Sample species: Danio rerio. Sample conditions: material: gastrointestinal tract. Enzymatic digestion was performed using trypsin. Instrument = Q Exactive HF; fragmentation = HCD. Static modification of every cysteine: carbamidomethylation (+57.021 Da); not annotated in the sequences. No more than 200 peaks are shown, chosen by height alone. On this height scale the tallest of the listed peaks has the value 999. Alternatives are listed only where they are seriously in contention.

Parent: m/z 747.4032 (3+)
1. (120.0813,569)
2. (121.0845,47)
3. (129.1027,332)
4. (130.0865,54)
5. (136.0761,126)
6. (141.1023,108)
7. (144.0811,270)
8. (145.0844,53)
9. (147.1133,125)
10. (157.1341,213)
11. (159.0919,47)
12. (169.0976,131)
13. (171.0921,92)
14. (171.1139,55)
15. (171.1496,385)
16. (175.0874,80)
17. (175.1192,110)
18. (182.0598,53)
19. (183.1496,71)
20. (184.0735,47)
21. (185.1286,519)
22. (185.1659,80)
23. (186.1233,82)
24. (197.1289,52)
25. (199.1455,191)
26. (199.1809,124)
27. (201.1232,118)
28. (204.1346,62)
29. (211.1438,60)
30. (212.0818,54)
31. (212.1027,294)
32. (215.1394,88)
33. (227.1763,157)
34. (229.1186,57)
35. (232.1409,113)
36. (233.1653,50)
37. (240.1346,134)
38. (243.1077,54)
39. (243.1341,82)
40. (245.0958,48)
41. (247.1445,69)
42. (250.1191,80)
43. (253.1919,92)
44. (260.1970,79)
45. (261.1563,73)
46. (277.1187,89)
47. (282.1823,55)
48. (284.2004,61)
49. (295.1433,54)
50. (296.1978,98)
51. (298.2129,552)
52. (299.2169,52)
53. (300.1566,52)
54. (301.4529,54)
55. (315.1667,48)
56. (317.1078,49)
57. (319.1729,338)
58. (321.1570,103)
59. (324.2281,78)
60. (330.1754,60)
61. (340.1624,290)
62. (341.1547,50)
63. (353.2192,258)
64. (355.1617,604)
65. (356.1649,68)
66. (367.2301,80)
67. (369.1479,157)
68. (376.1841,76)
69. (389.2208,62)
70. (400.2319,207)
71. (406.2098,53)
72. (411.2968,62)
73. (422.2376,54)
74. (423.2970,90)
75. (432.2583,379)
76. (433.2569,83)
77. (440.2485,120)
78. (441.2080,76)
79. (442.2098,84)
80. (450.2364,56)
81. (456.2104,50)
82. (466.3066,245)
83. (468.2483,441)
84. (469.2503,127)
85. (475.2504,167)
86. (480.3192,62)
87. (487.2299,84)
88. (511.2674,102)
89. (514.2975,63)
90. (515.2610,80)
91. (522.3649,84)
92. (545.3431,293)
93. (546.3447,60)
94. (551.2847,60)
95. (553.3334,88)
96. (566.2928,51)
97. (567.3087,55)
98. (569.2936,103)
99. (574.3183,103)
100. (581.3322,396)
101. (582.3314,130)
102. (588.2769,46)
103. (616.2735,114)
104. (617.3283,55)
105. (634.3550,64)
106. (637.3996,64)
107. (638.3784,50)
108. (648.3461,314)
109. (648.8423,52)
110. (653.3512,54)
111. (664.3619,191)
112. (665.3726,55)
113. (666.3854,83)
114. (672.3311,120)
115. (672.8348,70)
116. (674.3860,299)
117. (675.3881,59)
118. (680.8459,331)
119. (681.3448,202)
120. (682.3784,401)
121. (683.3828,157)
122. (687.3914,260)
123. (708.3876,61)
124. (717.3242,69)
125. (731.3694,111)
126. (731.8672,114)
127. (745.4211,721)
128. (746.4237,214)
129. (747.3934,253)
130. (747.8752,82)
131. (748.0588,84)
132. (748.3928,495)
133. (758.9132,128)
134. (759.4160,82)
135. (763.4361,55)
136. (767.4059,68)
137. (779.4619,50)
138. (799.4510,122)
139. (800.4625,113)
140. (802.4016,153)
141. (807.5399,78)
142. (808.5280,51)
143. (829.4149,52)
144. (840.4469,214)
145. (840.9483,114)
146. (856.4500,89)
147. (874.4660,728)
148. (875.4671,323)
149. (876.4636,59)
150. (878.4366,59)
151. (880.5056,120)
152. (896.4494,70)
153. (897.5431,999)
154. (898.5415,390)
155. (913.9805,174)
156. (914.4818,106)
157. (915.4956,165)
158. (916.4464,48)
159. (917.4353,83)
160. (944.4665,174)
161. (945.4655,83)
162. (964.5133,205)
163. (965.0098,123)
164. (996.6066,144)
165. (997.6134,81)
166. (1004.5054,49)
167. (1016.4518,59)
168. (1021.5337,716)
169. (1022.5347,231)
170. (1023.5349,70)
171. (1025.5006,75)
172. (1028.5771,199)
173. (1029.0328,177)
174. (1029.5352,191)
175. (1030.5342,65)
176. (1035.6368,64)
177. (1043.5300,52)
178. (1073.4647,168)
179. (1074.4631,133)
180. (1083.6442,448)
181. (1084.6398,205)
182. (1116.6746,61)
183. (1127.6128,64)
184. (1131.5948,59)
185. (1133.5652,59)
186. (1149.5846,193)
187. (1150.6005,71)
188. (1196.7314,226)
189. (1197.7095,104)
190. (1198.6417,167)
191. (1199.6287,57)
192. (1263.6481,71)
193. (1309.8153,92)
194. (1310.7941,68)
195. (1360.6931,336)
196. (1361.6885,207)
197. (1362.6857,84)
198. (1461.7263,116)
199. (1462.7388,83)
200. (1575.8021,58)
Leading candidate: VVPAADIITPNQFEAELLSGR - 0.99
PTMs: none | Formula: C100H162N26O32 | Theoretical neutral mass: 2239.1848 Da | Mass error: +1.3 ppm | Backbone bonds with an ion: 17 of 20 | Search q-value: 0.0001 | Taxon: Danio rerio | Measured neutral mass: 2239.188 Da
What each peak is:
y(8): 874.4660
y(7): 745.4211
y(9): 1021.5337
int(PAAD): 355.1617
F immonium: 120.0813
int(PAADI): 468.2483
int(PAADII): 581.3322
a(2): 171.1496
y(4): 432.2583
y(3): 319.1729
y(12): 1360.6931
y(12)^2: 680.8459
y(8) M+1: 875.4671
y(6): 674.3860
y(5): 545.3431
int(PNQ): 340.1624
y(9) M+1: 1022.5347
y(7) M+1: 746.4237
y(12) M+1: 1361.6885
y(12)^2 M+1: 681.3448
y(10): 1149.5846
b(2): 199.1455
int(PAA): 240.1346
int(PAADII) M+1: 582.3314
int(PAADI) M+1: 469.2503
y(12)-17^2: 672.3311
b(9): 880.5056
y(13): 1461.7263
int(PNQFE): 616.2735
y(13)^2 M+1: 731.8672
y(2): 232.1409
y(13)^2: 731.3694
y(1): 175.1192
y(9)^2: 511.2674
b(3): 296.1978
y(8)-18: 856.4500
int(PNQF): 487.2299
y(12) M+2: 1362.6857
b(7): 666.3854
y(13) M+1: 1462.7388
b(4): 367.2301
int(TPNQ): 441.2080
y(11): 1263.6481
y(9) M+2: 1023.5349
y(12)-17^2 M+1: 672.8348
int(PAAD) M+1: 356.1649
y(5) M+1: 546.3447
y(10)-18: 1131.5948
y(8) M+2: 876.4636
y(6) M+1: 675.3881
int(ADI): 300.1566
y(10)-18^2: 566.2928
b(8): 779.4619
y(9)-17: 1004.5054
F immonium M+1: 121.0845
Likely interfering peptide: AILLSVPLLVVDNK, charge 2, m/z 747.47; its peaks: y(1) 147.1133, b(2) 185.1286, y(2) 261.1563, b(3) 298.2129, y(3) 376.1841, b(4) 411.2968, y(4) 475.2504, y(5) 574.3183, b(8) 807.5399, y(8) 897.5431, y(9) 996.6066, y(10) 1083.6442, y(11) 1196.7314, y(12) 1309.8153